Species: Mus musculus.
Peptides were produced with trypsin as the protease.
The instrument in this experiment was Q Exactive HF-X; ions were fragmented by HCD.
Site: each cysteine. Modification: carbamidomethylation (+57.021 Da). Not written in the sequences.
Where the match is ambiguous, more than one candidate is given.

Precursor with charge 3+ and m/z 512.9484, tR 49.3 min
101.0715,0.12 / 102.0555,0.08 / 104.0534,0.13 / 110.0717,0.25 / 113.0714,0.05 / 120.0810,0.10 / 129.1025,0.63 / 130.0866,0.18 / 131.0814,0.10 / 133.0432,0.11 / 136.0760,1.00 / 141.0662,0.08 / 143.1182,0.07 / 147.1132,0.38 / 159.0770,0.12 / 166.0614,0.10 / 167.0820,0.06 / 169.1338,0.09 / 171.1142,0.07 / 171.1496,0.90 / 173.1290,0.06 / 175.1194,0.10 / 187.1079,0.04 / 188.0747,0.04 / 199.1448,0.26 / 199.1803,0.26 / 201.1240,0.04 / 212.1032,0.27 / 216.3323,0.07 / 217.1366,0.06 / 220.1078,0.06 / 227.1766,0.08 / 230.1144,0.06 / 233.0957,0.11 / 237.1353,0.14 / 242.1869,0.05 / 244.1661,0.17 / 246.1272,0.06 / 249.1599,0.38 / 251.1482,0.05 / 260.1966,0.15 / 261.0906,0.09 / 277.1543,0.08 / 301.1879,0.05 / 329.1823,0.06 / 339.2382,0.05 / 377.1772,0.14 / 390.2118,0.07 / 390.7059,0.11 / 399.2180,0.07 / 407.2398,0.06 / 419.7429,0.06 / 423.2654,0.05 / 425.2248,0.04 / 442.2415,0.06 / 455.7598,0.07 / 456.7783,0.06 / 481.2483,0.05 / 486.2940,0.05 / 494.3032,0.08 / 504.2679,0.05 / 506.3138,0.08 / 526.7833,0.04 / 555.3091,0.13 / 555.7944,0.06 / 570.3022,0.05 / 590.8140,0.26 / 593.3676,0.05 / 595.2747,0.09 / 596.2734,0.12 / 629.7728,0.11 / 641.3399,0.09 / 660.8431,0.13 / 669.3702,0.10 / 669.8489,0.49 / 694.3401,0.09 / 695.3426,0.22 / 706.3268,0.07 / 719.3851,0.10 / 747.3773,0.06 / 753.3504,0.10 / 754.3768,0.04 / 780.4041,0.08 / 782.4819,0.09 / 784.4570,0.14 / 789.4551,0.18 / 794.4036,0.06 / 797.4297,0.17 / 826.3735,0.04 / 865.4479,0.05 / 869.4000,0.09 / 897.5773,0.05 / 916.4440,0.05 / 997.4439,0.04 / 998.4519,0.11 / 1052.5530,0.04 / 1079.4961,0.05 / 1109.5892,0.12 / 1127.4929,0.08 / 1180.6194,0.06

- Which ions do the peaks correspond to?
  {"147.1132": "y1 +K", "260.1966": "y2 +L", "423.2654": "y3 +Y", "494.3032": "y4 +A", "593.3676": "y5 +V", "1052.5530": "y9", "526.7833": "y9(2+)", "1109.5892": "y10 +G", "1180.6194": "y11 +A", "590.8140": "y11(2+)", "641.3399": "y12(2+) +T", "669.8489": "y13(2+) +G", "719.3851": "y14(2+) +V", "199.1448": "b2 +VV", "129.1025": "y1-H2O", "130.0866": "y1-NH3", "242.1869": "y2-H2O", "660.8431": "y13-H2O(2+)", "171.1496": "a2", "212.1032": "internal GTA-H2O", "230.1144": "internal GTA", "329.1823": "internal VGTA", "102.0555": "immonium E", "136.0760": "immonium Y"}

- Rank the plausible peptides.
  VVGTAGSDEKVAYLK [very high]

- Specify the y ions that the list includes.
  y1, y2, y3, y4, y5, y9, y10, y11, y12, y13 and y14.

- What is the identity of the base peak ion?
  Peak at m/z 136.0760, assigned immonium Y: the immonium ion of tyrosine.

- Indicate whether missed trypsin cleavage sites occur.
  1 missed: after K10.

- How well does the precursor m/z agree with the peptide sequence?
  Expected m/z 512.9471; deviation +2.5 ppm.